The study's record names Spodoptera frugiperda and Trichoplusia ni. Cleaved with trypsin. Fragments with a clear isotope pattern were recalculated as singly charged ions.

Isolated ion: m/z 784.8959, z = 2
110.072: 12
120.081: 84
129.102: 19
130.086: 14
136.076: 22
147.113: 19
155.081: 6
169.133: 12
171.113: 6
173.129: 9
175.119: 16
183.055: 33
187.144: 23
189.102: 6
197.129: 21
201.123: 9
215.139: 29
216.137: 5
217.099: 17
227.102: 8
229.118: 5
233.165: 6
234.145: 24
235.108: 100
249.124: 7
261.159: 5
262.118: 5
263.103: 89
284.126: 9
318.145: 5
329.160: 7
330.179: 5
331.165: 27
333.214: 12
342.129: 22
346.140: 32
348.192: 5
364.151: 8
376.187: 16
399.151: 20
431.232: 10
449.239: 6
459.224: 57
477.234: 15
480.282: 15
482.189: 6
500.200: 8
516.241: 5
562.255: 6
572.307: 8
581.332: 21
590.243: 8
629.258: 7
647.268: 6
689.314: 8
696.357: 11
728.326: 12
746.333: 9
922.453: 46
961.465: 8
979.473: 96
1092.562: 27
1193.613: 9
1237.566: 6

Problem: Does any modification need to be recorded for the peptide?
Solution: Yes. The peptide carries the following: deamidation on N1.

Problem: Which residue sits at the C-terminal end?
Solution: Residue: lysine (K).

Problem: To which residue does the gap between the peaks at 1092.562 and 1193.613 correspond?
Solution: The observed gap, 101.051, agrees with the residue mass of threonine (T), 101.048.

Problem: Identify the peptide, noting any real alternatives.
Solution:
1. N[Deamidated]FLTIGPEDTFVSK	99%

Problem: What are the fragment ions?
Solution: 120.08: immonium F | 129.10: y(1)-H2O | 130.09: y(1)-NH3 | 147.11: y(1) | 155.08: internal-GP | 171.11: internal-IG | 187.14: internal-LT-CO | 197.13: internal-LT-H2O | 215.14: internal-LT | 216.14: y(2)-H2O | 227.10: internal-PE | 233.17: internal-FL-CO | 234.15: y(2) | 235.11: a(2) | 249.12: internal-TF | 261.16: internal-FL | 263.10: b(2) | 284.13: internal-GPE | 333.21: y(3) | 342.13: internal-PED | 346.14: internal-DTF-H2O | 348.19: a(3) | 364.15: internal-DTF | 376.19: b(3) | 399.15: internal-GPED | 449.24: a(4) | 459.22: b(4)-H2O | 477.23: b(4) | 480.28: y(4) | 572.31: b(5)-H2O | 581.33: y(5) | 590.24: internal-PEDTF | 689.31: internal-PEDTFV | 696.36: y(6) | 922.45: y(8) | 961.47: y(9)-H2O | 979.47: y(9) | 1092.56: y(10) | 1193.61: y(11)

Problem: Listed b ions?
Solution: b2, b3 and b4.

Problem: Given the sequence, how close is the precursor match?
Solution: Calculated m/z: 784.8958; error: +0.2 ppm.

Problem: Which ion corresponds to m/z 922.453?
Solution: The signal at m/z 922.453 is annotated y(8): the last 8 residues (PEDTFVSK), charge 1+.

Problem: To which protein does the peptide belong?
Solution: (E3-independent) E2 ubiquitin-conjugating enzyme isoform X1 (LOC118264048, A0A9R0EGC7, Spodoptera frugiperda), residues 294 to 307 (other genes whose proteins hold it: 1).